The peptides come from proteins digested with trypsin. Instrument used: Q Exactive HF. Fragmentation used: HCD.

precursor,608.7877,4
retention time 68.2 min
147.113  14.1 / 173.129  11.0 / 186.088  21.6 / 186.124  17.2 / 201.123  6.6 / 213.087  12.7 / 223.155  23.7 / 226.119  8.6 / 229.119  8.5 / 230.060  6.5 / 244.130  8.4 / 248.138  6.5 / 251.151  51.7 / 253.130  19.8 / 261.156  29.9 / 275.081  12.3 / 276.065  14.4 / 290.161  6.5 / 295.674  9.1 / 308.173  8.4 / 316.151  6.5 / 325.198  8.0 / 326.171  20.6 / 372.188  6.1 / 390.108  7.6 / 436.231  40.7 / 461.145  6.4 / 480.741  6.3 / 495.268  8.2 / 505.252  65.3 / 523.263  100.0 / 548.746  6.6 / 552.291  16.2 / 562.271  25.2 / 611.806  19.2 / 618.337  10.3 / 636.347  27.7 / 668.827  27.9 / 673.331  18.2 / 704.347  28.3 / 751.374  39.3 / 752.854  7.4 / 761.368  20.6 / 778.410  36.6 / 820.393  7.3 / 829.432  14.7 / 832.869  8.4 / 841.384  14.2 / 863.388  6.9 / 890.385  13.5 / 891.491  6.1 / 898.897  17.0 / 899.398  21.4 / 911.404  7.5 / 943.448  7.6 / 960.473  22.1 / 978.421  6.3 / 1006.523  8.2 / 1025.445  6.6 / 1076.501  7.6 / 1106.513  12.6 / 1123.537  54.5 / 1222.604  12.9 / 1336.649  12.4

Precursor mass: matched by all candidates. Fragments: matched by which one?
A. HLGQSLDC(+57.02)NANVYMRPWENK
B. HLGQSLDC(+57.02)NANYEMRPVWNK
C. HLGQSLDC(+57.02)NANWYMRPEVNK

The answer is A. Compare the matched b and y ions: 25 for A, 19 for B and 19 for C.

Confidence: 99%
Labelled peaks: 147.113 is y(1), 173.129 is int. SL-CO, 186.088 is int. GQ, 201.123 is int. SL, 223.155 is a(2), 229.119 is int. LD, 244.130 is y(2)-NH3, 251.151 is b(2), 253.130 is b(5)-H2O++, 261.156 is y(2), 275.081 is int. C(+57.02)N, 276.065 is int. DC(+57.02), 290.161 is b(3)-H2O, 308.173 is b(3), 316.151 is int. SLD, 372.188 is y(3)-H2O, 390.108 is int. DC(+57.02)N, 436.231 is b(4), 461.145 is int. DC(+57.02)NA, 480.741 is y(7)++, 495.268 is a(5), 505.252 is b(5)-H2O, 523.263 is b(5), 548.746 is b(10)++, 562.271 is y(8)++, 611.806 is y(9)++, 618.337 is b(6)-H2O, 636.347 is b(6), 668.827 is y(10)++, 673.331 is y(5), 704.347 is y(11)++, 751.374 is b(7), 752.854 is y(12)-NH3++, 761.368 is y(12)++, 829.432 is y(6), 832.869 is y(13)-NH3++, 841.384 is y(13)++, 890.385 is y(14)-NH3++, 898.897 is y(14)++, 899.398 is y(14)++ 13C, 911.404 is b(8), 943.448 is y(7)-NH3, 960.473 is y(7), 1025.445 is b(9), 1106.513 is y(8)-NH3, 1123.537 is y(8), 1222.604 is y(9), 1336.649 is y(10)
Another precursor seems to contribute: LPDLPGNYVTK (2+, m/z 608.83): 326.171 is b(3), 778.410 is y(7), 891.491 is y(8), 1006.523 is y(9)